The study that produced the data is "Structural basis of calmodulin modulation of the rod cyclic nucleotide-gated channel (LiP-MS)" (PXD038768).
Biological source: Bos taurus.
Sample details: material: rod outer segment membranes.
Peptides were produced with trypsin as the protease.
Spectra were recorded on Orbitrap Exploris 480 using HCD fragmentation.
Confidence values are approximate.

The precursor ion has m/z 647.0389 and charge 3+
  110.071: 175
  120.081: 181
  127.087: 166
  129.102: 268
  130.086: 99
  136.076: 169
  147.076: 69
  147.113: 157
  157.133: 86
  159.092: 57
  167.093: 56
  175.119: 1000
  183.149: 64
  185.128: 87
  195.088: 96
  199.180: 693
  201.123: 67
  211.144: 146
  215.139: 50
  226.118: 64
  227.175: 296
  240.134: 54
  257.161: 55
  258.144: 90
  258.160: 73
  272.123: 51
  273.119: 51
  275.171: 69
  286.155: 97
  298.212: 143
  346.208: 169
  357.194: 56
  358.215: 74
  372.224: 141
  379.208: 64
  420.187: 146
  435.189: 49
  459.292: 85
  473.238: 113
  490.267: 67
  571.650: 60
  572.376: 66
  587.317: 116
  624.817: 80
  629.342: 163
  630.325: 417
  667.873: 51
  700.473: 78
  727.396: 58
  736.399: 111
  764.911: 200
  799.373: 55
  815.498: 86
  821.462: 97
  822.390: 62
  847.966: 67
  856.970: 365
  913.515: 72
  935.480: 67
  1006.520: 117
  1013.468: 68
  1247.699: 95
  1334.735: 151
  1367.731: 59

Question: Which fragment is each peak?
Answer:
110.071 → Imm-H
120.081 → Imm-F
129.102 → y1-H2O
130.086 → y1-NH3
147.113 → y1
157.133 → int(IA-CO)
167.093 → int(GH-CO)
185.128 → int(IA)
195.088 → int(GH)
199.180 → a2
227.175 → b2
257.161 → y2-H2O
258.144 → y2-NH3
275.171 → y2
298.212 → b3
346.208 → y3
379.208 → int(ALGH)
459.292 → y4
571.650 → y16^3
572.376 → y5
667.873 → y12^2
700.473 → y6
727.396 → y13-H2O^2
736.399 → y13^2
764.911 → y14^2
815.498 → y7
847.966 → y16-H2O^2
856.970 → y16^2
913.515 → y17^2
1247.699 → y11
1334.735 → y12
1367.731 → b13

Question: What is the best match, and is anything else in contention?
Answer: IIALGHSGFEVDKLIAQK (99%)